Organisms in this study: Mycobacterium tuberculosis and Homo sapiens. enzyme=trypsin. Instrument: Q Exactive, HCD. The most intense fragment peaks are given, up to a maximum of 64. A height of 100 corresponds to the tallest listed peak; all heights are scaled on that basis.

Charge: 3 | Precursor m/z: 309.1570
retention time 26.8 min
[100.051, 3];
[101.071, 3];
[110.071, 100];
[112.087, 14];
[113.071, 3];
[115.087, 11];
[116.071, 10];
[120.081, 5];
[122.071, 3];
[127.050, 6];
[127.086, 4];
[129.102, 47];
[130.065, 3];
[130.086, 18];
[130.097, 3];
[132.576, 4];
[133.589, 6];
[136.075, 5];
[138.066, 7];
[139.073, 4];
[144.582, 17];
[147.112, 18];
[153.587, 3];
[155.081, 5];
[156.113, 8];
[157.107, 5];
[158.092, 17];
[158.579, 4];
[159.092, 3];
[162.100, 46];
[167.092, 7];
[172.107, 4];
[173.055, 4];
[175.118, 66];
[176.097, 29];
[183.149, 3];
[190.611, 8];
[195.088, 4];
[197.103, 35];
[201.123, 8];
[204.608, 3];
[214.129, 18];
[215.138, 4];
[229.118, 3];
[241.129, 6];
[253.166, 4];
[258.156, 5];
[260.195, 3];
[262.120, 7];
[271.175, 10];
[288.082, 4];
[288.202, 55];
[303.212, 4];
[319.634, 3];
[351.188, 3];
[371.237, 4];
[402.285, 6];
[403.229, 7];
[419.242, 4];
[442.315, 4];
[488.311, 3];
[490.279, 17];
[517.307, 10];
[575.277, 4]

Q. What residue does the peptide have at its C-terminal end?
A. Arginine, symbol R.

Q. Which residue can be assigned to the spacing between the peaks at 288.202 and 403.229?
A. Difference 115.027, in line with aspartate (D) (residue mass 115.027).

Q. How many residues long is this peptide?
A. Its length is 8 residues.

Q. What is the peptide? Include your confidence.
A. GRHGDDLR, 99%

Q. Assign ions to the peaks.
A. immonium H 110.071, y1 175.118, y2 288.202, b2-NH3 197.103, b3^2+ 176.097, b2 214.129, y1-NH3 158.092, immonium R-NH3 112.087, y2-NH3 271.175, int DL-CO 201.123, y3 403.229, b5^2+ 262.120, b3-H2O^2+ 167.092, y1-H2O 157.107, int HG 195.088, y5 575.277, int GD 173.055, int GDD 288.082, int DL 229.118, b4^2+ 204.608, b6^2+ 319.634, b3 351.188

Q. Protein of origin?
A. Keratin, type II cytoskeletal 75 (KRT75, O95678, Homo sapiens), residues 354 to 361; it is shared, with other genes numbering 6.

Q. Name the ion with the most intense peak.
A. The peak at m/z 110.071 belongs to immonium H, i.e. the immonium ion of histidine.